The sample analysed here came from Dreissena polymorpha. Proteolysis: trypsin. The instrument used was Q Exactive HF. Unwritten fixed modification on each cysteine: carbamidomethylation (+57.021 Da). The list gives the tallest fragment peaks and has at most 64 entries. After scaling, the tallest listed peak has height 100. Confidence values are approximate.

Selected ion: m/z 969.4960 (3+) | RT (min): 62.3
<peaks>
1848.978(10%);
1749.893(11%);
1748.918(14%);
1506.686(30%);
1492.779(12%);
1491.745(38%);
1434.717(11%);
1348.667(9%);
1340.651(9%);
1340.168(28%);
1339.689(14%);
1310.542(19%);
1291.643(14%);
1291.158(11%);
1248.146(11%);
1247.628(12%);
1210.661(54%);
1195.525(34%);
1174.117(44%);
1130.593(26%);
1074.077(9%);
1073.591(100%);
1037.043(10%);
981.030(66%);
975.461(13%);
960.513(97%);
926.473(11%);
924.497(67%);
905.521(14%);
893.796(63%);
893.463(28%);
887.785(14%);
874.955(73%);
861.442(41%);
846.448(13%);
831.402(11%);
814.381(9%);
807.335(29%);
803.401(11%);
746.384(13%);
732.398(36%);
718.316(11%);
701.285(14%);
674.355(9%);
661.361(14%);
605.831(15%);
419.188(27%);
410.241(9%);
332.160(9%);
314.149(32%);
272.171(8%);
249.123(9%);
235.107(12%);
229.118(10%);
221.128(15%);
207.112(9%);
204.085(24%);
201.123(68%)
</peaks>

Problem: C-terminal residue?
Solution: Arginine (R)

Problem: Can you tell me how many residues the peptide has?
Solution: 29 amino acid residues.

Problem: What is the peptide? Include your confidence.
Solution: EVPSFSNGQIVGTVGSHHIVEASGLAASR (99%)

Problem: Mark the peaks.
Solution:
mz,ion
661.361,y(7)
732.398,y(8)
861.442,y(9)
960.513,y(10)
1073.591,y(11)
1210.661,y(12)
605.831,y(12)²⁺
674.355,y(13)²⁺
1434.717,y(14)
1491.745,y(15)
746.384,y(15)²⁺
846.448,y(17)²⁺
1748.918,y(18)
874.955,y(18)²⁺
924.497,y(19)²⁺
981.030,y(20)²⁺
1130.593,y(23)²⁺
1174.117,y(24)²⁺
1247.628,y(25)²⁺
1291.158,y(26)²⁺
1339.689,y(27)²⁺
893.463,y(27)³⁺
229.118,b(2)
201.123,a(2)
207.112,internal SF-CO
235.107,internal SF
314.149,internal PSF-H2O
332.160,internal PSF
893.796,y(27)³⁺ iso1